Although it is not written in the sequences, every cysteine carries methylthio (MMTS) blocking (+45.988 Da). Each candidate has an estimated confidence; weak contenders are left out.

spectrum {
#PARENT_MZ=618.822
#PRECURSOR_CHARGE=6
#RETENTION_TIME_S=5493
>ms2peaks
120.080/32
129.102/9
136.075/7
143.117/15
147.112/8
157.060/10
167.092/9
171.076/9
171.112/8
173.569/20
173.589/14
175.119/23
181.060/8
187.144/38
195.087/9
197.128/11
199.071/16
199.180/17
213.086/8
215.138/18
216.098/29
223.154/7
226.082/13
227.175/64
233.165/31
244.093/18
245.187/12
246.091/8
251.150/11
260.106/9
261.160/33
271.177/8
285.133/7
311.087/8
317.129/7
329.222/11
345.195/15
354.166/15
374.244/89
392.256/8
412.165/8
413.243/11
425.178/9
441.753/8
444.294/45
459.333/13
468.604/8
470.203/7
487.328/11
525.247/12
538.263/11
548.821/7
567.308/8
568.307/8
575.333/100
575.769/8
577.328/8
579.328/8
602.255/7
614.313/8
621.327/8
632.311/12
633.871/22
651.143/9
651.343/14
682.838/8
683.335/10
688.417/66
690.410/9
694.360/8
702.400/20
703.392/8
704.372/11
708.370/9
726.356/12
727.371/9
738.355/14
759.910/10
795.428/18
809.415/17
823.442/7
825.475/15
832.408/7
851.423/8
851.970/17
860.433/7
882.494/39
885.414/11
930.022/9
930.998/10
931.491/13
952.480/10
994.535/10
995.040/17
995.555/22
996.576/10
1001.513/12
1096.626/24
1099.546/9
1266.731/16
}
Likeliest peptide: NETLDATHLAEFHQIEGVIADHGLTLGHLMGVLR
Posterior probability: 0.90
Other contenders: none
PTMs: none | Theoretical neutral mass: 3706.8890 Da | Bonds covered: 15 of 33 | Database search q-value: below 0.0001 | Protein: Phenylalanine--tRNA ligase alpha subunit (Farsa, Q8C0C7) | Location: 359-392 | Taxon: Mus musculus | Measured neutral mass: 3706.888 Da | Order taken from the database: N1-E2, T3-I15, G17-V18, G23-L24, T25-L26, G31-L33
Peak identities: 120.080: imm(F), 175.119: y1+, 216.098: a2+, 226.082: b2-H2O+, 244.093: b2+, 271.177: y2-NH3+, 413.243: y7++, 425.178: int(DATH), 441.753: y8++, 444.294: y4+, 468.604: y13+++, 525.247: b10-NH3++, 548.821: y10++, 575.333: y5+, 633.871: y12++, 688.417: y6+, 702.400: y13++, 759.910: y14++, 795.428: y15++, 825.475: y7+, 851.970: y16++, 882.494: y8+, 930.022: y18++, 994.535: y19++, 995.040: y19++ M+1, 1096.626: y10+, 1266.731: y12+

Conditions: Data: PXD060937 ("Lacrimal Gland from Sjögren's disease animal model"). Taxon: Mus musculus. Experimental condition: material: lacrimal gland; strain: NOR/LtJ (NOD-derived); health: Sjögren's disease model (dry eye); time: 38 weeks of age; extract: urea lysate, S-Trap tryptic digest. Enzyme used for proteolysis: trypsin. Instrument: Orbitrap Fusion ETD (fragmentation by HCD).